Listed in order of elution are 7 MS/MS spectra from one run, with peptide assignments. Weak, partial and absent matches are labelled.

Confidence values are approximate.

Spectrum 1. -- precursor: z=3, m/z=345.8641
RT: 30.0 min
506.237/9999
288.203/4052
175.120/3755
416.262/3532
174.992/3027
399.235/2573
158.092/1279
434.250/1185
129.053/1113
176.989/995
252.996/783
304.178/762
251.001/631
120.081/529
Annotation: y1 = 175.120; y2 = 288.203; y3 = 416.262; b2 = 304.178; b4 = 506.237; y1-NH3 = 158.092; y3-NH3 = 399.235; F immonium = 120.081
Top hit: RFSDIQIR at M+1 (confidence 99%)
Modified residues: none
Intensity explained: 77%
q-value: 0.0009

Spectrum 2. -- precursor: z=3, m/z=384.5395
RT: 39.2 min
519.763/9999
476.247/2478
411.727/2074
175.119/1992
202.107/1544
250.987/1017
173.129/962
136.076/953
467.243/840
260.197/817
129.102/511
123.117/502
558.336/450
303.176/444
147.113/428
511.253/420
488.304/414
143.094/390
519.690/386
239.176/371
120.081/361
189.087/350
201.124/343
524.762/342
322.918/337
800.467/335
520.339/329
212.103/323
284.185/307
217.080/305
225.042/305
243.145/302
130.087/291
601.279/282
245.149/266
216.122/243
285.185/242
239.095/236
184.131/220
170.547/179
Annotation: y1 = 175.119; y2 = 303.176; y5 = 558.336; y7²⁺ = 411.727; y8²⁺ = 476.247; y9²⁺ = 519.763; b2 = 201.124; y8-H2O²⁺ = 467.243; y9-NH3²⁺ = 511.253; a2 = 173.129; internal SE-CO = 189.087; internal SE = 217.080
Top hit: LSELEAALQR + a sodium ion in place of a proton (+21.982 Da) (site open) (confidence 90%)

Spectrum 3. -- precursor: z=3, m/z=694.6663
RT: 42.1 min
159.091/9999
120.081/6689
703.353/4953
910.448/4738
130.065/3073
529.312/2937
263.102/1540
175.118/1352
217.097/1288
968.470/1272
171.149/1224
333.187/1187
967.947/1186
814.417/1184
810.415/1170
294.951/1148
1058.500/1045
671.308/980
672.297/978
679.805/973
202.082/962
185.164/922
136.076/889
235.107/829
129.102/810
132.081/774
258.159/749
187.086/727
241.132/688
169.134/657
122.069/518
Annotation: y1 = 175.118; y3 = 333.187; y5 = 529.312; y8 = 814.417; y13²⁺ = 703.353; y17²⁺ = 910.448; b2 = 263.102; y2-H2O = 258.159; a2 = 235.107; internal SN = 202.082; F immonium = 120.081
Top hit: FDSNNVVLIEDNGNPVGTR plus a sodium ion in place of a proton (+21.982 Da), site not determined (confidence 40%)

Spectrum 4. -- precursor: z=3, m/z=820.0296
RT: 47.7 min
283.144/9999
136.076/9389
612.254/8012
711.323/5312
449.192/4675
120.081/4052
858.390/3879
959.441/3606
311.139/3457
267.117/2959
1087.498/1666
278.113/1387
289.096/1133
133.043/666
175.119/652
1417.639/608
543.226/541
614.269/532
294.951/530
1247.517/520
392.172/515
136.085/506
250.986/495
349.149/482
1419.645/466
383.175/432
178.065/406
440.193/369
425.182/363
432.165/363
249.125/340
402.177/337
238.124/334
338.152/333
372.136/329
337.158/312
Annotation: y1 = 175.119; y3 = 392.172; y4 = 449.192; b4 = 612.254; b5 = 711.323; y4-NH3 = 432.165; internal YGG = 278.113; internal YF-CO = 283.144; internal YF = 311.139; F immonium = 120.081; C(cam) immonium = 133.043; Y immonium = 136.076
Top hit: WYFDVERNSC[+57.0215]NNFIYGGC[+57.0215]R at M+1 (confidence 55%)

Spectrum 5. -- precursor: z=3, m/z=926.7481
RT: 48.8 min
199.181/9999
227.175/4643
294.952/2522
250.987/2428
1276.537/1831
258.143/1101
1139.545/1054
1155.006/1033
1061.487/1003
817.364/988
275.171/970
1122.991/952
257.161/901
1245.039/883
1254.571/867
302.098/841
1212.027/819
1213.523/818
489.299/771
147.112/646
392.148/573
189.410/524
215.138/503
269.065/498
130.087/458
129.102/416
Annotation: y1 = 147.112; y2 = 275.171; y4 = 489.299; y10 = 1139.545; y11 = 1276.537; y19²⁺ = 1061.487; y22²⁺ = 1212.027; b2 = 227.175; y1-H2O = 129.102; y1-NH3 = 130.087; y2-H2O = 257.161; y2-NH3 = 258.143; a2 = 199.181; internal TI = 215.138; internal EDG = 302.098; internal EDF = 392.148
Top hit: LLEDGEDFNLGDALDSSNSM[+15.9949]QTIQK, carrying a sodium ion in place of a proton (+21.982 Da) at an undetermined site (confidence 40%)

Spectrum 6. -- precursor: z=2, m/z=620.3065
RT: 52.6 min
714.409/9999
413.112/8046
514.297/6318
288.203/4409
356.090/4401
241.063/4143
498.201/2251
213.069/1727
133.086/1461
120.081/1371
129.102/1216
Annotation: y2 = 288.203; y4 = 514.297; y6 = 714.409; b2 = 241.063; b3 = 356.090; b4 = 413.112; a2 = 213.069
Top hit: C[+39.9949]PDGISIPELR (confidence 75%)

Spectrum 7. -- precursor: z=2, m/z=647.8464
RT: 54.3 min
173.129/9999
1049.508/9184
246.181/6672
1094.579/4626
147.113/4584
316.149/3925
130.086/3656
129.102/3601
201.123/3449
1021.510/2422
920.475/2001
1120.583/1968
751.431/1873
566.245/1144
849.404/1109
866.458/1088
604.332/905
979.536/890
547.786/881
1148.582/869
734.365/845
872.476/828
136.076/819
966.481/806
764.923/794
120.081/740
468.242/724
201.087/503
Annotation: y1 = 147.113; y2 = 246.181; y4 = 468.242; y7 = 751.431; y8 = 866.458; y9 = 979.536; y10 = 1094.579; y10²⁺ = 547.786; y11²⁺ = 604.332; b2 = 201.123; b3 = 316.149; b10 = 1049.508; b11 = 1148.582; y1-H2O = 129.102; y1-NH3 = 130.086; a2 = 173.129; a10 = 1021.510; a11 = 1120.583
Top hit: SLDLDGIIAEVK plus a sodium ion in place of a proton (+21.982 Da), site not determined (confidence 90%)

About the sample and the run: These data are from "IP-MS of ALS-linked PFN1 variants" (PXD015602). The sample was obtained from Homo sapiens. Conditions of this sample: extract: immunoprecipitation of PFN1. For digestion, trypsin was used. The instrument in this experiment was Q Exactive; ions were fragmented by HCD.